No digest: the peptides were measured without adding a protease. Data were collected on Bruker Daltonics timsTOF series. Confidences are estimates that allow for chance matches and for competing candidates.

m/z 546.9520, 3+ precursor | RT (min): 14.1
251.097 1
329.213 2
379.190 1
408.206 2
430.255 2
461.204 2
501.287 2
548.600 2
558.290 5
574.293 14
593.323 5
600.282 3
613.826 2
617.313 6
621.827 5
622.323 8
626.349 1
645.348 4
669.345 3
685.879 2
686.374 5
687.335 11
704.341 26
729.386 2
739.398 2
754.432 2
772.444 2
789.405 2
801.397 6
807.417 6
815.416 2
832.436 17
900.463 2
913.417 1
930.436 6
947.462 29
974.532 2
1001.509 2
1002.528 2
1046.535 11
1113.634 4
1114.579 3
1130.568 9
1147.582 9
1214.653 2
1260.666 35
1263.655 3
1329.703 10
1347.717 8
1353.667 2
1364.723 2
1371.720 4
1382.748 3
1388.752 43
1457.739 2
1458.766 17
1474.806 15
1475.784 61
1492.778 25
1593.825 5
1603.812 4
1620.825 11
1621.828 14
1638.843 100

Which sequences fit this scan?
YSKLTVDKSRWQQ
Match probability: 99%

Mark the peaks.
1638.843 precursor+
1475.784 y(12)+
1388.752 y(11)+
1260.666 y(10)+
947.462 y(7)+
704.341 y(5)+
1492.778 b(12)+
1458.766 y(12)-NH3+
832.436 y(6)+
574.293 y(9)++
1046.535 y(8)+
1147.582 y(9)+
622.323 y(10)-NH3++
617.313 y(4)+
807.417 b(7)+
930.436 y(7)-NH3+
686.374 y(11)-NH3++
621.827 y(10)-H2O++
593.323 b(5)+
1371.720 y(11)-NH3+
600.282 y(4)-NH3+
729.386 y(12)-H2O++
461.204 y(3)+
685.879 y(11)-H2O++
789.405 b(7)-H2O+
815.416 y(6)-NH3+
329.213 internal SKL
1364.723 b(11)+
408.206 y(6)-NH3++
251.097 b(2)+
379.190 b(3)+

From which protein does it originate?
Immunoglobulin gamma-1 heavy chain (P0DOX5), residues 409 to 421; it is shared, with other genes numbering 3.

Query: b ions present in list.
b2, b3, b5, b7, b11 and b12.